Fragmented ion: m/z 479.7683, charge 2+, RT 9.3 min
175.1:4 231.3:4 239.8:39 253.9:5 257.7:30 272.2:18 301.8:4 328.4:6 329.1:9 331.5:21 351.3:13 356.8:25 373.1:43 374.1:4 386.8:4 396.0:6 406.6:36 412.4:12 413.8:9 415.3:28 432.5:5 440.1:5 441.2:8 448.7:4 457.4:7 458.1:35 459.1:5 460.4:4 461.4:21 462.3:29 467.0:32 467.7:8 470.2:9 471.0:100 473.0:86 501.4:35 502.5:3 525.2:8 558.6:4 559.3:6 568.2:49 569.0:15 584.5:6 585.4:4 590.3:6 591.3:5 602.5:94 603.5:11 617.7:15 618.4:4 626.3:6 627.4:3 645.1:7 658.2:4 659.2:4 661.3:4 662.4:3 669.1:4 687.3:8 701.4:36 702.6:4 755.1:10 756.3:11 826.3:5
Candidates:
1) [Acetyl]-SQVTKTPR [secure, 99%]
Modified residues: acetylation on the N-terminus
Formula: C40H71N13O14
Theoretical neutral mass: 957.5243 Da
Backbone bonds with an ion: 7 of 7
Observed mass: 957.522 Da
What each peak is: 175.1 is y1, 272.2 is y2, 329.1 is a3, 351.3 is y6++, 373.1 is y3, 374.1 is y3 isotope, 415.3 is y7++, 440.1 is b4-H2O, 441.2 is b4-NH3, 458.1 is b4, 459.1 is b4 isotope, 471.0 is prec-H2O++, 501.4 is y4, 502.5 is y4 isotope, 568.2 is b5-H2O, 602.5 is y5, 603.5 is y5 isotope, 687.3 is b6, 701.4 is y6, 702.6 is y6 isotope

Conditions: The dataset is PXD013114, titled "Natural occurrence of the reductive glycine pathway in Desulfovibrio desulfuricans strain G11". Species sampled: Desulfovibrio falkowii. Sample conditions: strain: G11 (DSM 7057); material: cells; medium: heterotrophic (acetate/H2/CO2/sulphate); time: late exponential phase. Digest: trypsin. Acquisition details: instrument LTQ Orbitrap, fragmentation CID. MS2 resolution: low (0.5 m/z tolerance).